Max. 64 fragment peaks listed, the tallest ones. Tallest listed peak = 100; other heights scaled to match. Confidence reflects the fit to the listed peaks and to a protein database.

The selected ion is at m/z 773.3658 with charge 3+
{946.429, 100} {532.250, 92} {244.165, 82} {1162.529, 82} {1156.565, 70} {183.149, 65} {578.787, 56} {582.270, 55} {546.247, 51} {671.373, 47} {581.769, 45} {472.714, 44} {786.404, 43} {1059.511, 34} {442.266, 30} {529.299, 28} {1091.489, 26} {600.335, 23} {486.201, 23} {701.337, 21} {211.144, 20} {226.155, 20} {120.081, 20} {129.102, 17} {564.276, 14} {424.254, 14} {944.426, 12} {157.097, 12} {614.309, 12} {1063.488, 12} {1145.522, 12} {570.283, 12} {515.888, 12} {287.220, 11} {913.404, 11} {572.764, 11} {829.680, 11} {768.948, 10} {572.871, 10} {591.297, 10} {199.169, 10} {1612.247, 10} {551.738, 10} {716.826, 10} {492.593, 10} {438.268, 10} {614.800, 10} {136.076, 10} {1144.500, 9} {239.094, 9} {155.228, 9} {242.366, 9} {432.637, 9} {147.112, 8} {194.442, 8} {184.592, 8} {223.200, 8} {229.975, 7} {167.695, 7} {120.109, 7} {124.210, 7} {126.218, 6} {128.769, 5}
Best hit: SPLHEHAN[Deamidated]GFAPLC[Carbamidomethyl]DAASPTPK (very likely, 90%)
Modified residues: deamidation on N8 and carbamidomethylation on C14 | Chemical formula: C101H152N28O33S | Theoretical neutral mass: 2317.0797 Da | Matched intensity: 74% | Bonds covered: 14 of 21 | Precursor neutral mass: 2317.076 Da | Stretches of unproven order: S1-E5, A7-G9, P19-T20
Fragment annotation: 120.081 is Imm-F, 129.102 is y1-H2O, 147.112 is y1, 157.097 is a2, 183.149 is internal PL-CO, 211.144 is internal PL, 226.155 is y2-H2O, 244.165 is y2, 424.254 is y4-H2O, 442.266 is y4, 472.714 is b9^2, 486.201 is internal PLC[Carbamidomethyl]D, 529.299 is y5, 546.247 is b10^2, 564.276 is b5, 572.764 is b11-H2O^2, 578.787 is y11^2, 581.769 is b11^2, 582.270 is b11^2 isotope, 600.335 is y6, 614.309 is y12^2, 671.373 is y7, 701.337 is b6, 786.404 is y8, 944.426 is b9, 946.429 is y9, 1059.511 is y10, 1063.488 is a10, 1091.489 is b10, 1156.565 is y11, 1162.529 is b11

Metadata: Proteins were digested with trypsin. Instrument for these spectra: Orbitrap Fusion.